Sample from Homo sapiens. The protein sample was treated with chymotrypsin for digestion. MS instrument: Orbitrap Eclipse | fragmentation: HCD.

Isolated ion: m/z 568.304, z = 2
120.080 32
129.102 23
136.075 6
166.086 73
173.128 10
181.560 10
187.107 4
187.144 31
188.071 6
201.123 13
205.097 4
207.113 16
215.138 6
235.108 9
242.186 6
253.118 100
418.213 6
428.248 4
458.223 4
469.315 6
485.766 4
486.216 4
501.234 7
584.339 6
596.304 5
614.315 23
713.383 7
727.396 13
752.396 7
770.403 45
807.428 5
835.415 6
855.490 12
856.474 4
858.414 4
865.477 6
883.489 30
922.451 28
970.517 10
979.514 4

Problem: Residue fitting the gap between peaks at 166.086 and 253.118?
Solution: Spacing 87.032 -> serine (S), residue mass 87.032.

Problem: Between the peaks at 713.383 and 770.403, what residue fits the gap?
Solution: The step is 57.020; glycine (G) has residue mass 57.021 and matches it.

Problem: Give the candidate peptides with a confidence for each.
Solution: GVLKADEGISF - confident, 99%

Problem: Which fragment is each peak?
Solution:
- immonium F, 120.080
- a2, 129.102
- y1, 166.086
- internal IS-CO, 173.128
- internal IS, 201.123
- y2-H2O, 235.108
- a3, 242.186
- y2, 253.118
- internal LKAD, 428.248
- b5, 469.315
- b10++, 485.766
- b6, 584.339
- b7, 713.383
- b8-H2O, 752.396
- b8, 770.403
- a9, 855.490
- b9-H2O, 865.477
- b9, 883.489
- b10, 970.517
- y9, 979.514

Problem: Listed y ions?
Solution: y1, y2 and y9.

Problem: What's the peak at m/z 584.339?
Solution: What appears at m/z 584.339 is b6, namely the first 6 residues (GVLKAD), charge 1+.

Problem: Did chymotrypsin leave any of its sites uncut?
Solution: It contains 1, located after L3.

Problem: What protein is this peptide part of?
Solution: Peroxiredoxin-1 (PRDX1, Q06830), residues 117 to 127.